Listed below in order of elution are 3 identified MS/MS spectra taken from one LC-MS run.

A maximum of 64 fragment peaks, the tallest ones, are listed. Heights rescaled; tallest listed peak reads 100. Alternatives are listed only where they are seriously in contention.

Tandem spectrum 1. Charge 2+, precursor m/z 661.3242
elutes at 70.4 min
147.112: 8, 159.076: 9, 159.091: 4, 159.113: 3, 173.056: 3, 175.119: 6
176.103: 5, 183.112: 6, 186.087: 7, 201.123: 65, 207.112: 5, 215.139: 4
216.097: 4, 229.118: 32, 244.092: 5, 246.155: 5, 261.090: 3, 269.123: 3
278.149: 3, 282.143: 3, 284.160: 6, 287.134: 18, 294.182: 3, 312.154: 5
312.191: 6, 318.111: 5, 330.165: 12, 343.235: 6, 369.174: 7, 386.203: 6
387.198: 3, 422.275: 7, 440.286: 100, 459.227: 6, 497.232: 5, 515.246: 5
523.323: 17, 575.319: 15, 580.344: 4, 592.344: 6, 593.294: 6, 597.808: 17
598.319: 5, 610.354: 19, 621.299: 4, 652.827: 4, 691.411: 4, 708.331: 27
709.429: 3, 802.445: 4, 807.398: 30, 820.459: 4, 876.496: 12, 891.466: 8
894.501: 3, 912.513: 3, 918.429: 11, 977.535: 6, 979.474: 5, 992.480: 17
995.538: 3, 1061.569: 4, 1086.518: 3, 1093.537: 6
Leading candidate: DLTGQVST[+79.9663]PPVK, secure
Theoretical neutral mass: 1320.6326 Da
Residues whose order the peaks leave open: D1-L2, G4-Q5, P10-V11
Marked peaks:
* 147.112 = y1
* 343.235 = y3
* 440.286 = y4
* 621.299 = y5
* 708.331 = y6
* 807.398 = y7
* 992.480 = y9
* 229.118 = b2
* 330.165 = b3
* 515.246 = b5
* 422.275 = y4-H2O
* 523.323 = y5-H3PO4
* 610.354 = y6-H3PO4
* 709.429 = y7-H3PO4
* 918.429 = y8-NH3
* 459.227 = y8-H2O++
* 894.501 = y9-H3PO4
* 312.154 = b3-H2O
* 369.174 = b4-H2O
* 497.232 = b5-H2O
* 201.123 = a2
* 159.076 = int. TG
* 186.087 = int. GQ
* 215.139 = int. LT
* 269.123 = int. TGQ-H2O
* 287.134 = int. TGQ
* 294.182 = int. PPV
* 386.203 = int. TGQV

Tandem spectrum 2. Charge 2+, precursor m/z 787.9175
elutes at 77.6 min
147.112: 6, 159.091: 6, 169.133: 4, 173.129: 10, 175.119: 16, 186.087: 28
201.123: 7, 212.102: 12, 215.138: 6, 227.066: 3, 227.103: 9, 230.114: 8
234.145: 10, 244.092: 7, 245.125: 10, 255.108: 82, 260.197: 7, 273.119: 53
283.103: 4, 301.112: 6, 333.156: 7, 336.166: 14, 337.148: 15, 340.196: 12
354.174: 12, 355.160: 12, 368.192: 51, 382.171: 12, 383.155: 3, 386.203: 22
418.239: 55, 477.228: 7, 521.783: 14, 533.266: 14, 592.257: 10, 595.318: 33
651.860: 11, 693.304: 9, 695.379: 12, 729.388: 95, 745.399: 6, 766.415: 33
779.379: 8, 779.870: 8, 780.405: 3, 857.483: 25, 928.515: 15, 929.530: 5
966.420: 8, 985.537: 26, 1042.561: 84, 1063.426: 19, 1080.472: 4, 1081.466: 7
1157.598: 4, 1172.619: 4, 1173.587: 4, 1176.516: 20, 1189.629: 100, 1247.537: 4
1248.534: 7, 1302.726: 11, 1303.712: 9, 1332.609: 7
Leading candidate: [+43.0058]-AASIFGGAKPVDTAAR, probable
Theoretical neutral mass: 1573.8213 Da
Residues whose order the peaks leave open: A1-A2, P10-V11, T13-A15
Marked peaks:
* 175.119 = y1
* 418.239 = y4
* 729.388 = y7
* 857.483 = y8
* 928.515 = y9
* 985.537 = y10
* 1189.629 = y12
* 595.318 = y12++
* 1302.726 = y13
* 651.860 = y13++
* 695.379 = y14++
* 186.087 = b2
* 273.119 = b3
* 386.203 = b4
* 533.266 = b5
* 1042.561 = b11
* 521.783 = b11++
* 1157.598 = b12
* 1172.619 = y12-NH3
* 255.108 = b3-H2O
* 368.192 = b4-H2O
* 245.125 = a3
* 173.129 = int. SI-CO
* 201.123 = int. SI
* 333.156 = int. FGGA

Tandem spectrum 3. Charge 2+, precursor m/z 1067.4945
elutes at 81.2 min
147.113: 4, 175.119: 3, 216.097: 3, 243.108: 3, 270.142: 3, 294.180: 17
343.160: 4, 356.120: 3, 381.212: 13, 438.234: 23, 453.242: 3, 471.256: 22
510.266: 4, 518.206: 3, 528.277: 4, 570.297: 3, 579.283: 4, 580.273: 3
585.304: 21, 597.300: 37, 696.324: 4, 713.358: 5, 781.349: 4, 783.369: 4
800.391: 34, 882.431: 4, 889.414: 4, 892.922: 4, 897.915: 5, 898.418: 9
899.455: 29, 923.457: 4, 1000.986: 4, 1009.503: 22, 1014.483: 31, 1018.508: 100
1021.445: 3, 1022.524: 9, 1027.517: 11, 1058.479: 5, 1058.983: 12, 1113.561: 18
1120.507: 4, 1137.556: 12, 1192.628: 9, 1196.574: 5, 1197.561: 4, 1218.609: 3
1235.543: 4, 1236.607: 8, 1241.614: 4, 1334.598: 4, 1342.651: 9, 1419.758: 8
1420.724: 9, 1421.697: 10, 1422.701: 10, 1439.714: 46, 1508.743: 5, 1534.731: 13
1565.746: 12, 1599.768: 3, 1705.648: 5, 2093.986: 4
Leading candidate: KLGGDGS[+79.9663]PTQVDVSQFGSFK, secure
Theoretical neutral mass: 2132.9780 Da
Residues whose order the peaks leave open: K1-D5
Marked peaks:
* 147.113 = y1
* 294.180 = y2
* 381.212 = y3
* 438.234 = y4
* 585.304 = y5
* 713.358 = y6
* 800.391 = y7
* 899.455 = y8
* 1014.483 = y9
* 1113.561 = y10
* 1241.614 = y11
* 1342.651 = y12
* 1439.714 = y13
* 471.256 = b5
* 528.277 = b6
* 1021.445 = b10
* 1120.507 = b11
* 1235.543 = b12
* 1334.598 = b13
* 696.324 = y6-NH3
* 783.369 = y7-NH3
* 882.431 = y8-NH3
* 1421.697 = y13-H2O
* 1422.701 = y13-NH3
* 1508.743 = y14-H3PO4
* 1565.746 = y15-H3PO4
* 897.915 = y18-H3PO4++
* 453.242 = b5-H2O
* 510.266 = b6-H2O
* 597.300 = b7-H3PO4
* 923.457 = b10-H3PO4
* 1022.524 = b11-H3PO4
* 1137.556 = b12-H3PO4
* 1236.607 = b13-H3PO4
* 1018.508 = precursor-H3PO4++
* 1058.479 = precursor-H2O++
* 1058.983 = precursor-NH3++
* 216.097 = int. SQ
* 343.160 = int. QVD
* 898.418 = y18-H3PO4++ 13C

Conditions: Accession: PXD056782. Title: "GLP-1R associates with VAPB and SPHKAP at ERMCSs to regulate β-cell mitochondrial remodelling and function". Derived from Rattus norvegicus. The study asks how the activated GLP-1 receptor in pancreatic beta cells links to mitochondrial remodelling. Anti-FLAG co-immunoprecipitates from rat INS-1 832/3 cells stably expressing SNAP/FLAG-tagged human GLP-1R were analysed by label-free LC-MS/MS to define receptor interactors under vehicle versus brief agonist stimulation. The protease used was trypsin. The peptide ions were fragmented by HCD; the mass spectrometer was Q Exactive.